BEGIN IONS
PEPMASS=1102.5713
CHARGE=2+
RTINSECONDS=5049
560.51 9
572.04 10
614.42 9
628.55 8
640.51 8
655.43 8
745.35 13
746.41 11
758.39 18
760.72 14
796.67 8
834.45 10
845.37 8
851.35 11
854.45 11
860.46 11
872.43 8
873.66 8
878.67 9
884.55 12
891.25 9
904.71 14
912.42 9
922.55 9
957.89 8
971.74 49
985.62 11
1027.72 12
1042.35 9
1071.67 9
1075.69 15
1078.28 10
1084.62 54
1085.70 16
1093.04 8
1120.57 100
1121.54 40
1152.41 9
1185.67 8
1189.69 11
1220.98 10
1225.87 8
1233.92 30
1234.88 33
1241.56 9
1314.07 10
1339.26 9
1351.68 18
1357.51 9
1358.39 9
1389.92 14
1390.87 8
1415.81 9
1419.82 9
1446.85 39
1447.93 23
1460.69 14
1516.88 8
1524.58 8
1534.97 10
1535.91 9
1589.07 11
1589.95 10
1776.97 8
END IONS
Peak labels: 922.55: y7+, 1120.57: y9+, 1233.92: y10+, 1389.92: y12+, 1446.85: y13+, 560.51: b5+, 758.39: b7+, 872.43: b9+, 971.74: b10+, 1084.62: b11+, 854.45: b9-H2O+, 1085.70: b11+ 13C, 1121.54: y9+ 13C, 1390.87: y12+ 13C, 1447.93: y13+ 13C
Possible identities:
* SDIMIVVGGVIPTQDFDELR (prob. 90%)
Elemental formula: C97H158N24O32S | Calculated monoisotopic mass: 2203.1195 Da | Precursor error: +3.9 ppm | Intensity explained: 46% | Bond coverage: 7 of 19 | Species: Cutibacterium granulosum | Residues the ladder does not order: S1-I5, P12-T13, Q14-R20

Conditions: Sample: Cutibacterium granulosum DSM 20700. Digestion enzyme: trypsin. MS2 spectra: CID, acquired on Orbitrap Fusion Lumos. Fragments were measured at unit resolution, so match them within 0.5 m/z.